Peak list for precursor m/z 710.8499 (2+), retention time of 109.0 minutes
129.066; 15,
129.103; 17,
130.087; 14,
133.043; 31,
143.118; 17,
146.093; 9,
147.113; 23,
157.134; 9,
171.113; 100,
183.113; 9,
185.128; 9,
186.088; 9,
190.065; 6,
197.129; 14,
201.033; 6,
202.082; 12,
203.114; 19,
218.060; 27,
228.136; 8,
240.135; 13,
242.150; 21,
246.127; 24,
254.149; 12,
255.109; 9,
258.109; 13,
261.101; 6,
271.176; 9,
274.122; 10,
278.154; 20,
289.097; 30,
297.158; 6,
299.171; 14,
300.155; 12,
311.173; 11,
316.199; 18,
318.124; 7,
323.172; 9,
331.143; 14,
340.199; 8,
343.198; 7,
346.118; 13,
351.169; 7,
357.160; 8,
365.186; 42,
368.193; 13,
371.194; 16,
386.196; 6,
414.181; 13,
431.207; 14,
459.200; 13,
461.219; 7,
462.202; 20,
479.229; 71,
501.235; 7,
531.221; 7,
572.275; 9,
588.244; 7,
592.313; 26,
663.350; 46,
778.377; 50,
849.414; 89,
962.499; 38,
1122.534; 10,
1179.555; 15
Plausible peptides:
1. LGAGC[Carbamidomethyl]LADAINSMK - 99%
Mods: carbamidomethylation on C5; Chemical formula: C58H101N17O20S2; Theoretical neutral mass: 1419.6850 Da; Precursor mass error: +0.2 ppm; Intensity explained: 80%; Cleavages seen: 12 of 13; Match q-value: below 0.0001; Source protein: Probable alcohol dehydrogenase (PMI0657, B4ESZ6); Location: 14-27; Protein's organism: Proteus mirabilis; Neutral mass: 1419.685 Da
Fragment matches: 171.113 -> b2, 849.414 -> y8, 479.229 -> y4, 778.377 -> y7, 663.350 -> y6, 365.186 -> y3, 962.499 -> y9, 133.043 -> imm. C(cam), 289.097 -> internal AGC[Carbamidomethyl], 218.060 -> internal GC[Carbamidomethyl], 592.313 -> y5, 246.127 -> internal C[Carbamidomethyl]L-CO, 147.113 -> y1, 242.150 -> b3, 462.202 -> y4-NH3, 278.154 -> y2, 129.103 -> y1-H2O, 143.118 -> a2, 371.194 -> internal LADA, 129.066 -> internal GA, 1179.555 -> y11, 331.143 -> internal GC[Carbamidomethyl]L, 130.087 -> y1-NH3, 431.207 -> a5, 299.171 -> b4, 459.200 -> b5, 258.109 -> internal ADA, 346.118 -> internal GAGC[Carbamidomethyl], 300.155 -> internal LAD, 202.082 -> internal NS, 274.122 -> internal C[Carbamidomethyl]L, 1122.534 -> y10, 271.176 -> a4, 185.128 -> internal LA, 157.134 -> internal LA-CO, 186.088 -> internal GAG, 228.136 -> internal IN, 461.219 -> y4-H2O, 190.065 -> internal GC[Carbamidomethyl]-CO

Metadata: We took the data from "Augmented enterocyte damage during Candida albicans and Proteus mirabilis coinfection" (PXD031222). Organisms in this study: Candida albicans and Proteus mirabilis HI4320. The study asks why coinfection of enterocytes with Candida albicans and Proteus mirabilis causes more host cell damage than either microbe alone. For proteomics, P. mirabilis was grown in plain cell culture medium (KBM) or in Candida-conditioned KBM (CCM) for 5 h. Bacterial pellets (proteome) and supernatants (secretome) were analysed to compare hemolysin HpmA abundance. Digestion protease: trypsin. MS used: Q Exactive HF.